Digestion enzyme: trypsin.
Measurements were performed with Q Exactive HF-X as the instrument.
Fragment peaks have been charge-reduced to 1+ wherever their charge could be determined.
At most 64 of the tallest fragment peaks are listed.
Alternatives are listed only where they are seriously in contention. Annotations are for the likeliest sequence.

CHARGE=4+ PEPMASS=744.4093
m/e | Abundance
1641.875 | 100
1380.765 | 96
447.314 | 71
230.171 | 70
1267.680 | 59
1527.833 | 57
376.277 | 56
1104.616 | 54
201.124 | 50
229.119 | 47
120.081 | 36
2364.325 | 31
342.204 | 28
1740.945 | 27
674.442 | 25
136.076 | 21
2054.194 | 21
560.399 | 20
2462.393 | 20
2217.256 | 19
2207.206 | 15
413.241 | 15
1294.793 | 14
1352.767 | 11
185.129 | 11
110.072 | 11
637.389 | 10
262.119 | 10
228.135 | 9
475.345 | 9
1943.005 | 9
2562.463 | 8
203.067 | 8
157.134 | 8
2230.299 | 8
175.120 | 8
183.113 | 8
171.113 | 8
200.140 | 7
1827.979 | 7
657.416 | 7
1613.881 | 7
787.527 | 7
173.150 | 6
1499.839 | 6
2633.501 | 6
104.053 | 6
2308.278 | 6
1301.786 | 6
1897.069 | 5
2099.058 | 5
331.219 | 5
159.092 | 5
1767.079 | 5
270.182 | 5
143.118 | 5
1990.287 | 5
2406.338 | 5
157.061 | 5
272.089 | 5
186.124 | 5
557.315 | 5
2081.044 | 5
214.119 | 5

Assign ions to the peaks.
y1 +K(+229.16) at 376.277, y2 +A at 447.314, y3 +L at 560.399, y4 +N at 674.442, y5 +L at 787.527, b5 at 1104.616, b6 +Y at 1267.680, b7 +L at 1380.765, b8 +F at 1527.833, b9 +N at 1641.875, b10 +V at 1740.945, b11 +S at 1827.979, b12 +D at 1943.005, y4-NH3 at 657.416, b14-H2O at 2099.058, a1 at 331.219, a7 at 1352.767, a8 at 1499.839, a9 at 1613.881, internal AL-CO at 157.134, internal AL at 185.129, internal NV-CO at 186.124, internal LN-CO at 200.140, internal SD at 203.067, internal NV at 214.119, internal LN at 228.135, internal FN at 262.119, imm F at 120.081, imm Y at 136.076, cleaved tag at 230.171

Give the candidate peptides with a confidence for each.
(+229.16)-EK(+229.16)IC(+57.02)DYLFNVSDSSALNLAK(+229.16)
Assignment confidence: near certain, 99%

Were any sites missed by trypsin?
1 in total, after K2.